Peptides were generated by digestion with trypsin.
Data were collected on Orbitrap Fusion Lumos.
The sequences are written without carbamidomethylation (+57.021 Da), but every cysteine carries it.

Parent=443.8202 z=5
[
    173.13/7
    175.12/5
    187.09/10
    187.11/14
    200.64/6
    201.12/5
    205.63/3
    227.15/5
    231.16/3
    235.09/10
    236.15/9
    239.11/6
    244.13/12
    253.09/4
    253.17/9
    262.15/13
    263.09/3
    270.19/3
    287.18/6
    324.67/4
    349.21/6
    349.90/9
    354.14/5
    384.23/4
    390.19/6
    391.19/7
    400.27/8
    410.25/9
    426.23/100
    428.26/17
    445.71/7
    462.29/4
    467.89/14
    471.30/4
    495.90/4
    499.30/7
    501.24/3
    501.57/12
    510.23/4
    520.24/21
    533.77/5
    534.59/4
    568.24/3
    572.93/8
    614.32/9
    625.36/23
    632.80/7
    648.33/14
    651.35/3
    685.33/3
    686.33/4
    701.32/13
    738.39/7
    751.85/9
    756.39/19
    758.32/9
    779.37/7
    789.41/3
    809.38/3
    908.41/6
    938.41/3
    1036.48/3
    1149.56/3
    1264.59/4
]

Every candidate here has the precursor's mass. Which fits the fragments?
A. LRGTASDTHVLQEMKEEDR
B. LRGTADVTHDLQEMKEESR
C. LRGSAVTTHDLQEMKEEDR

Answer: B

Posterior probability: 99%
Fragment ions:
175.12 y1
262.15 y2
391.19 y3
520.24 y4
648.33 y5
324.67 y5²⁺
779.37 y6
390.19 y6²⁺
908.41 y7
1036.48 y8
1149.56 y9
1264.59 y10
632.80 y10²⁺
701.32 y11²⁺
467.89 y11³⁺
751.85 y12²⁺
501.57 y12³⁺
534.59 y13³⁺
572.93 y14³⁺
270.19 b2
428.26 b4
499.30 b5
614.32 b6
533.77 b10²⁺
445.71 y7-H2O²⁺
510.23 y8-NH3²⁺
253.17 b2-NH3
410.25 b4-H2O
205.63 b4-H2O²⁺
400.27 a4
471.30 a5
173.13 int VT-CO
201.12 int VT
239.11 int TH
253.09 int HD
354.14 int THD